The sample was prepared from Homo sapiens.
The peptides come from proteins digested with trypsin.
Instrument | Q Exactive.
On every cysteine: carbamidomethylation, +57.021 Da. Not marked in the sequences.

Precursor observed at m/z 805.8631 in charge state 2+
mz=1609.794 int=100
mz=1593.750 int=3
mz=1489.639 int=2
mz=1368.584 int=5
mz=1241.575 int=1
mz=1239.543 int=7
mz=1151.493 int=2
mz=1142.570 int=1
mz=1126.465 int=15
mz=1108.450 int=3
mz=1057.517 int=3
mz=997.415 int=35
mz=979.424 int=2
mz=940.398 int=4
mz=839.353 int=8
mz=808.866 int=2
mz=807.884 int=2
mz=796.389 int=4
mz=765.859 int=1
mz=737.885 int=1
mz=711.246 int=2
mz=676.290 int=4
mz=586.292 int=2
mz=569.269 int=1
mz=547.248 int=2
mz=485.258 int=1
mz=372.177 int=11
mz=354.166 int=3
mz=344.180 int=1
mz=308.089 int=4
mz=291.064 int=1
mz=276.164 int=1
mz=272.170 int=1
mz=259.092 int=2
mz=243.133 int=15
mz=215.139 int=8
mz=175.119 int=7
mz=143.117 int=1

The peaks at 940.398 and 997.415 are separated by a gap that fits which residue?
The two peaks differ by 57.017; this matches glycine (G), residue mass 57.021.

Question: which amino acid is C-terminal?
Arginine [R].

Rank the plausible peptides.
LQ(deam)ELEGTYEENER
Confidence: 98%

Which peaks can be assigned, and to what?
{"175.119": "y1", "215.139": "a2", "243.133": "b2", "259.092": "int(Q(deam)E)", "344.180": "a3", "354.166": "b3-18", "372.177": "b3", "485.258": "b4", "547.248": "y4", "676.290": "y5", "839.353": "y6", "940.398": "y7", "979.424": "y8-18", "997.415": "y8", "1108.450": "y9-18", "1126.465": "y9", "1239.543": "y10", "1368.584": "y11"}

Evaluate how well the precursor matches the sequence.
The m/z should be 805.8627 in theory, so the error is +0.5 ppm.

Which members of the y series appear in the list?
y1, y4, y5, y6, y7, y8, y9, y10 and y11.

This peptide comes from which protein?
Laminin subunit beta-2 (LAMB2, P55268), residues 1752 to 1764.